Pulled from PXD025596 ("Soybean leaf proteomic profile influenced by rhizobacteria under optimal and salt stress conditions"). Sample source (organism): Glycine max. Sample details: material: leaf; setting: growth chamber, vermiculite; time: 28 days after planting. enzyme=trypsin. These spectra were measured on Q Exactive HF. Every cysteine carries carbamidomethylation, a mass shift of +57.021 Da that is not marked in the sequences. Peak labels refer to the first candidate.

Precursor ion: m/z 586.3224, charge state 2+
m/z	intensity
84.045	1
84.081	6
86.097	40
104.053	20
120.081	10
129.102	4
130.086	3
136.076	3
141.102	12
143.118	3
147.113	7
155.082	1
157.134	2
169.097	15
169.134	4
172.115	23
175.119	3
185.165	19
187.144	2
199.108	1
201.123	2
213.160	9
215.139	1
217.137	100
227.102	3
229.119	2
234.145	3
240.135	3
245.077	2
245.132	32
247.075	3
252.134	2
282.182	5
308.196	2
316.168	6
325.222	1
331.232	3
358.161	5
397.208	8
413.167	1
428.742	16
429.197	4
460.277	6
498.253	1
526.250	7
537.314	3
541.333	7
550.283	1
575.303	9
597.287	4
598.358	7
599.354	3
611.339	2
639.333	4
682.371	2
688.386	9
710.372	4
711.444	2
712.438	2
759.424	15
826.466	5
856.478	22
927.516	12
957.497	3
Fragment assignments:
a2: 217.137
Imm-L/I: 86.097
b2: 245.132
y8: 856.478
Imm-M: 104.053
y8²⁺: 428.742
internal-AP: 169.097
y7: 759.424
y9: 927.516
internal-AP-CO: 141.102
y6: 688.386
y5: 575.303
internal-PAID: 397.208
y1: 147.113
internal-PAIDE: 526.250
Imm-K-NH3: 84.081
y4: 460.277
b3: 316.168
internal-IAP: 282.182
internal-IDE: 358.161
y1-H2O: 129.102
internal-PAIDEL: 639.333
internal-AIDE: 429.197
y1-NH3: 130.086
internal-APA: 240.135
y3: 331.232
y2-NH3: 201.123
internal-DE: 245.077
internal-ID: 229.119
Imm-E-H2O: 84.045
Proposed sequence: MIAPAIDELAK
Est. probability: 99%
Mods: none | Elemental formula: C52H90N12O16S | Monoisotopic mass: 1170.6318 Da | Precursor mass error: -1.4 ppm | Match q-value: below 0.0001 | Protein match: Thioredoxin domain-containing protein (LOC100305596, C6SVT5) | Residues: 109-119 | Residues the ladder does not order: M1-I2, L9-A10
Probable second peptide in the scan: VLMDLGPPISK/2 at m/z 585.33, with b2 213.160, y2 234.145, y5 541.333, y6 598.358, y7 711.444, y8 826.466